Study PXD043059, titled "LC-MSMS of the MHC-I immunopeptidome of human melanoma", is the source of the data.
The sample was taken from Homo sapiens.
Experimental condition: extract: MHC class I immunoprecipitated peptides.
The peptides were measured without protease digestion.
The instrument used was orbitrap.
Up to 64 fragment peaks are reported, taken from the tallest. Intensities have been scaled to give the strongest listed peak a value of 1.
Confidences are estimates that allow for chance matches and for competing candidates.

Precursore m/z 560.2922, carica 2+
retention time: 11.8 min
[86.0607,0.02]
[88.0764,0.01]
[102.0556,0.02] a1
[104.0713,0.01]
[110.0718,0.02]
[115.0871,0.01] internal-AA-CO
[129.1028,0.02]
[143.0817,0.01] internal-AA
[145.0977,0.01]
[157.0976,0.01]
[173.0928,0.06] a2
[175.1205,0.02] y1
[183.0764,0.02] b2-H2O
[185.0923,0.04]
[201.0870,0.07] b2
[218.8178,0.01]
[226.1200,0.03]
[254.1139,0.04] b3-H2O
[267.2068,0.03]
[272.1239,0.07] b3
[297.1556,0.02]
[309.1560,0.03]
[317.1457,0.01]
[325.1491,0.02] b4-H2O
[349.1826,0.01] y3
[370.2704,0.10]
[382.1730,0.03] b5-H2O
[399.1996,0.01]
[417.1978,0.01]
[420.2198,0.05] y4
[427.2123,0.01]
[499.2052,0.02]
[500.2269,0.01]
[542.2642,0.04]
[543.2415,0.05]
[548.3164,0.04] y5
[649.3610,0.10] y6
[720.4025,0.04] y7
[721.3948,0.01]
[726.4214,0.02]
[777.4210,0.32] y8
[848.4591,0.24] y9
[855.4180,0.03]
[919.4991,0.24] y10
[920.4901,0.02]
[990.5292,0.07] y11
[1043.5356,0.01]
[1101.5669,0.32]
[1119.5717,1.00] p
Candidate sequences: {"EAAAGATKASSR": "confident, 99%"}
Chemical formula: C44H78N16O18
Precursor mass error: +1.6 ppm
Bonds covered: 10 of 11
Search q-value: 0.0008
Organism: Homo sapiens
Observed mass: 1118.570 Da
Stretches of unproven order: none